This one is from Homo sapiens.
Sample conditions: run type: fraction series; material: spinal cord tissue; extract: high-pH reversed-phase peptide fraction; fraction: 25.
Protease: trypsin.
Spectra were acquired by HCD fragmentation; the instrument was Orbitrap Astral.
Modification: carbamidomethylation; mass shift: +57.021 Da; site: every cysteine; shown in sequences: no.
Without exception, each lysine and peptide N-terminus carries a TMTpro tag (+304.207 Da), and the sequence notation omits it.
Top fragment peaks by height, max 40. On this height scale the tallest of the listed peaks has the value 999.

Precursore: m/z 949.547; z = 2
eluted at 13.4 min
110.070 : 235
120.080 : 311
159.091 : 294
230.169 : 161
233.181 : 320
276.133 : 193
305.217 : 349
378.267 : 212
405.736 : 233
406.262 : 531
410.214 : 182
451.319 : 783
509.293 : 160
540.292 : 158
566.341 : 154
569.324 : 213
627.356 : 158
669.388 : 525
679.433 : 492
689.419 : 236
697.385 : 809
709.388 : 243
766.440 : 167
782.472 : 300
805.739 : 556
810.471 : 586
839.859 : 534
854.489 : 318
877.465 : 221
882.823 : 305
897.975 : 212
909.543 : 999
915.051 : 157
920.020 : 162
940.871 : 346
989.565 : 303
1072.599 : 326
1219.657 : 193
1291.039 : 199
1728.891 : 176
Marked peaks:
120.080,Imm-F
378.267,a1
406.262,b1
451.319,y1
566.341,y2
569.324,b2
669.388,a3
679.433,y3
697.385,b3
782.472,a4
810.471,b4
909.543,b5
989.565,y5
1072.599,b6
1219.657,b7
Best candidate: TYQLVYFLDK - 99%
Modified residues: only the fixed ones | Elemental formula: C79[13C]14H142N14[15N]4O23 | Matched intensity: 52% | Cleavages seen: 9 of 9 | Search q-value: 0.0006 | From protein: Aminopeptidase B (RNPEP, Q9H4A4) | Species: Homo sapiens | Stretches of unproven order: none